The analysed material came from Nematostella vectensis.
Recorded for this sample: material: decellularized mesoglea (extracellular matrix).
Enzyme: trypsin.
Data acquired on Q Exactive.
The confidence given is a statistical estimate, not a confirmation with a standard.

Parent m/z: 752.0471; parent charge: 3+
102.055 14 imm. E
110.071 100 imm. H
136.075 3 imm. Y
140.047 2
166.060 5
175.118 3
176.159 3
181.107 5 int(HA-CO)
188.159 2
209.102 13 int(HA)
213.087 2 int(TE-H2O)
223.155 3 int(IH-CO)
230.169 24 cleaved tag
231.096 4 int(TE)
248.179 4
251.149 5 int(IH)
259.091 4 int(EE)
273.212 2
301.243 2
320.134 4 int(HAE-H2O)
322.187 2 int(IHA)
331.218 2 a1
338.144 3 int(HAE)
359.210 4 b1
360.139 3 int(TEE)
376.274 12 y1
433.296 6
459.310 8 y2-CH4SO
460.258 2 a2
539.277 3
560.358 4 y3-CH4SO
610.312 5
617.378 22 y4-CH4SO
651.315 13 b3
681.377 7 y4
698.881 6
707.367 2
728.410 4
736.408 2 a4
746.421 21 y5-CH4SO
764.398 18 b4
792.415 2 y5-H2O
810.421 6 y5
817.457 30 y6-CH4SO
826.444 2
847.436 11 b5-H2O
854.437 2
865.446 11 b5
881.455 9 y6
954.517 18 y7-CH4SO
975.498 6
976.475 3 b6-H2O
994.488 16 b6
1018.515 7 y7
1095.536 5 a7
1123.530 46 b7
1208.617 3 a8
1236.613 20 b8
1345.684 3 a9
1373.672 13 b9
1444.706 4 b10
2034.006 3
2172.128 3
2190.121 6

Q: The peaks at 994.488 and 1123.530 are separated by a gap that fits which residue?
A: Gap: 129.042 | Match: glutamate (E) | Residue mass: 129.043

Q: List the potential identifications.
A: [TMT6plex]-EEYITEEIHAEGTM[Oxidation]K[TMT6plex]
Confidence: 99%
Other possibilities: none

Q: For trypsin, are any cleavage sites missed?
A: Missed sites: 0.

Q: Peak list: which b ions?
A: b1, b3, b4, b5, b6, b7, b8, b9 and b10.